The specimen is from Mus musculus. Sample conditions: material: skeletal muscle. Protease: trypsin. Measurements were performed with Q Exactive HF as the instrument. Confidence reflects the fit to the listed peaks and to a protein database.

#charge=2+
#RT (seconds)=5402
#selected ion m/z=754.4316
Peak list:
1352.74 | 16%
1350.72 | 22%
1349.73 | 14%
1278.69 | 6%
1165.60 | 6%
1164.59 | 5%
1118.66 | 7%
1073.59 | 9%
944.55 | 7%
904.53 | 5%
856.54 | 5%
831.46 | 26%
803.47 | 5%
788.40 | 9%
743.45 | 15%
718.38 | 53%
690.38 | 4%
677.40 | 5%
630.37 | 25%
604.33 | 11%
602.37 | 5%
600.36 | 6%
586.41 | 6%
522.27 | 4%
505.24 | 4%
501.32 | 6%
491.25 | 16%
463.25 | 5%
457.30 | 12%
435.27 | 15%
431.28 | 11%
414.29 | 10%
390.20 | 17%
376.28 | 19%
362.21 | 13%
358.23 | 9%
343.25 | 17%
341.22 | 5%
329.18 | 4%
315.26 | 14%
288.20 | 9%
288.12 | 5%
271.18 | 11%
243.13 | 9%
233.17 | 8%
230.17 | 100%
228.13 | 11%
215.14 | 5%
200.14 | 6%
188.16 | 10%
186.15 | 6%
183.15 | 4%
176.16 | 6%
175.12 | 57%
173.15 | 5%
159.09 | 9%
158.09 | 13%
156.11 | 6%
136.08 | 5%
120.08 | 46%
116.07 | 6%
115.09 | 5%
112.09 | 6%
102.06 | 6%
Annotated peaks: 102.06 = imm. E, 112.09 = imm. R-NH3, 120.08 = imm. F, 158.09 = y(1)-NH3, 175.12 = y(1), 200.14 = int IN-CO, 215.14 = int TI, 228.13 = int IN, 230.17 = cleaved tag, 243.13 = int LE, 271.18 = y(2)-NH3, 288.20 = y(2), 329.18 = int TIN, 341.22 = int INI, 362.21 = a(1), 390.20 = b(1), 435.27 = y(3), 463.25 = a(2), 491.25 = b(2), 604.33 = b(3), 677.40 = y(5), 690.38 = a(4), 718.38 = b(4), 803.47 = a(5), 831.46 = b(5), 904.53 = y(7), 944.55 = b(6), 1073.59 = b(7), 1118.66 = y(9)
Top hit: [TMT6plex]-C[Carbamidomethyl]TINILEFLR, 0.99
Modifications: a TMT 6/10/11-plex tag on the N-terminus and carbamidomethylation on C1
Formula: C65[13C]4H115N16[15N]O18S
Calculated mass: 1506.8431 Da
Error: +3.7 ppm
Bond coverage: 9 of 9
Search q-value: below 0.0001
From protein: Xin actin-binding repeat-containing protein 2 (Xirp2, Q4U4S6)
Observed mass: 1506.849 Da
Order not fixed by the main ion series: none